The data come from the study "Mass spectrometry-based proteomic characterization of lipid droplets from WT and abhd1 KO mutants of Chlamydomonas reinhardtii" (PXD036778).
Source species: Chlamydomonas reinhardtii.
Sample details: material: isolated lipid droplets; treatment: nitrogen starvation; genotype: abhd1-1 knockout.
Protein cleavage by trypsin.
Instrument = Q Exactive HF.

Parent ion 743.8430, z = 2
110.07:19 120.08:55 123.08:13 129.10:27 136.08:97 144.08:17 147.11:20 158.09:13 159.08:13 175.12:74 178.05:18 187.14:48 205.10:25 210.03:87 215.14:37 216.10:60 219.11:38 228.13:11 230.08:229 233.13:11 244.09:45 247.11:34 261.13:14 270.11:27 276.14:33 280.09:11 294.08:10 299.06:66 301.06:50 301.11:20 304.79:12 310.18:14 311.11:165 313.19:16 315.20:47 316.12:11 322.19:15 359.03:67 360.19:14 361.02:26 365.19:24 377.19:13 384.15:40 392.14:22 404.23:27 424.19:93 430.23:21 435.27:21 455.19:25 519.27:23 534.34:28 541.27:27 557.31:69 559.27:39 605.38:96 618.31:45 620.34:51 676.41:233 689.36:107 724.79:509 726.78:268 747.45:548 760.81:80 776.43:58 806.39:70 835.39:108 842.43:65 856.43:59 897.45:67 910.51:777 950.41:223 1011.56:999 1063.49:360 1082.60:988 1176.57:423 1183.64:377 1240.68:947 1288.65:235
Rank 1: YM[Oxidation]LLDEFEDAPK (prob. 0.99)
PTMs: oxidation on M2
Formula: C67H99N13O23S
Theoretical neutral mass: 1485.6697 Da
Intensity explained: 18%
Cleavages seen: 8 of 11
Protein's organism: Chlamydomonas reinhardtii
Neutral mass: 1485.671 Da
Residues the ladder does not order: Y1-M2, E6-F7, A10-P11
Ion assignments:
1176.57 y10
1063.49 y9
950.41 y8
311.11 b2
835.39 y7
136.08 imm. Y
424.19 b3
120.08 imm. F
315.20 y3
559.27 y5
247.11 b2-CH4SO
129.10 y1-H2O
519.27 b4-H2O
430.23 y4
147.11 y1
360.19 b3-CH4SO